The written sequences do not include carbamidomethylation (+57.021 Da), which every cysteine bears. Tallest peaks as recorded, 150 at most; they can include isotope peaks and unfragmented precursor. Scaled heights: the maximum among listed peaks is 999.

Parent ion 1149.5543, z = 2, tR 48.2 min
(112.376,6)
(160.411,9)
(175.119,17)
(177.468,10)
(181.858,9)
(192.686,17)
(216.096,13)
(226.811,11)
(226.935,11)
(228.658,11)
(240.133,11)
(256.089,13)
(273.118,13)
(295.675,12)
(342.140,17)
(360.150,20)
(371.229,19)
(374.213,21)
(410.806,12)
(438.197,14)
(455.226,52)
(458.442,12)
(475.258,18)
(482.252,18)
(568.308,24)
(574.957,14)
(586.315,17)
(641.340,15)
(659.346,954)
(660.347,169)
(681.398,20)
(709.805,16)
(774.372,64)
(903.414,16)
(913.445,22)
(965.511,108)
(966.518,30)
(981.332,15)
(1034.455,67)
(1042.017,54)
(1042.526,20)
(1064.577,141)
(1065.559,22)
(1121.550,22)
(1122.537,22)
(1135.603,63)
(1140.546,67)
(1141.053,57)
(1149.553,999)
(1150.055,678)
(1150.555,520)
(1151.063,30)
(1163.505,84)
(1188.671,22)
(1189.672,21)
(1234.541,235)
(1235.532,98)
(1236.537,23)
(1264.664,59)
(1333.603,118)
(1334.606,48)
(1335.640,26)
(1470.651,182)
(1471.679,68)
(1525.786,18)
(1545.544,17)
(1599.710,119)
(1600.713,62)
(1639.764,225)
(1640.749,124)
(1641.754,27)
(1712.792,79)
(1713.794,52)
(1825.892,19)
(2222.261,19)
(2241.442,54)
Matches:
- SQGSILLEHVAEMEDPSTGAAR (prob. 99%)
Modified residues: none
Mass error: -0.8 ppm
Intensity explained: 88%
Protein's organism: Homo sapiens
Neutral mass: 2297.094 Da
Residues the ladder does not order: S1-Q2, P16-S17, G19-A21
Assigned peaks: 175.119 [y1 +R]; 374.213 [y4 +GAA]; 475.258 [y5 +T]; 659.346 [y7 +PS]; 774.372 [y8 +D]; 903.414 [y9 +E]; 1034.455 [y10 +M]; 1163.505 [y11 +E]; 1234.541 [y12 +A]; 1333.603 [y13 +V]; 1470.651 [y14 +H]; 1599.710 [y15 +E]; 1712.792 [y16 +L]; 1825.892 [y17 +L]; 913.445 [y17²⁺]; 1042.017 [y20²⁺ +GSI]; 216.096 [b2 +SQ]; 273.118 [b3 +G]; 360.150 [b4 +S]; 586.315 [b6 +IL]; 965.511 [b9 +LEH]; 1064.577 [b10 +V]; 1135.603 [b11 +A]; 568.308 [b11²⁺]; 1264.664 [b12 +E]; 1639.764 [b15 +MED]; 641.340 [y7-H2O]; 256.089 [b3-NH3]; 342.140 [b4-H2O]; 455.226 [b5-H2O]; 681.398 [b7-H2O]; 1140.546 [p-H2O²⁺]; 1149.553 [p²⁺]; 371.229 [int(GSIL)]; 660.347 [y7+i]; 966.518 [b9+i]; 1042.526 [y20²⁺+i]; 1141.053 [p-H2O²⁺+i]; 1150.055 [p²⁺+i]; 1150.555 [p²⁺+2i]; 1151.063 [p²⁺+3i]; 1334.606 [y13+i]; 1600.713 [y15+i]; 1713.794 [y16+i]

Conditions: Sampled organism(s): Homo sapiens. How were the ions fragmented? By HCD.